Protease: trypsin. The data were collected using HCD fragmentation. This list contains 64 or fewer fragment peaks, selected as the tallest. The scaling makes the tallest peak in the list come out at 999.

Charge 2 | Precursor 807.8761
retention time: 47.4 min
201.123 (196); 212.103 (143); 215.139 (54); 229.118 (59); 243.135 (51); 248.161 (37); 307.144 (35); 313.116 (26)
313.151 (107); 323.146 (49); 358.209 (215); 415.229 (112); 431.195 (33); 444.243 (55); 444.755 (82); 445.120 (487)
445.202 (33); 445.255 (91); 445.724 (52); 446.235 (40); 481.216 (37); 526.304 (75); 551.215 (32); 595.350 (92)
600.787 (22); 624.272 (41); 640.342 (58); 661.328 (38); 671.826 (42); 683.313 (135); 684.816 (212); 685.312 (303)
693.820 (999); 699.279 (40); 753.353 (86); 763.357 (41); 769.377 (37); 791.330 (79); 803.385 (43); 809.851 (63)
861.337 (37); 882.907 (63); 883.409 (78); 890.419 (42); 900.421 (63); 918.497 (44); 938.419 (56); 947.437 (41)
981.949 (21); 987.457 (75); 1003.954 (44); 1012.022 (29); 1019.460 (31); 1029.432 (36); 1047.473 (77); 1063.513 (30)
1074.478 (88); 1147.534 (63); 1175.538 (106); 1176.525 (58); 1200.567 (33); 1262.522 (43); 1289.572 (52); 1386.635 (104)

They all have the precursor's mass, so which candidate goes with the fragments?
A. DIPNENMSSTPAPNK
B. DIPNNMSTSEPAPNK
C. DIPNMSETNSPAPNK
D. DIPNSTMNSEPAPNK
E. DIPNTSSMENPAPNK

E, that is, DIPNTSSMENPAPNK.

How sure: 99%
Annotation: 201.123 = a2; 212.103 = internal PN; 229.118 = b2; 313.151 = internal PNT; 358.209 = y3; 526.304 = y5; 640.342 = y6; 684.816 = y13-H2O++; 685.312 = y13-NH3++; 693.820 = y13++; 769.377 = y7; 900.421 = y8; 987.457 = y9; 1175.538 = y11; 1289.572 = y12; 1386.635 = y13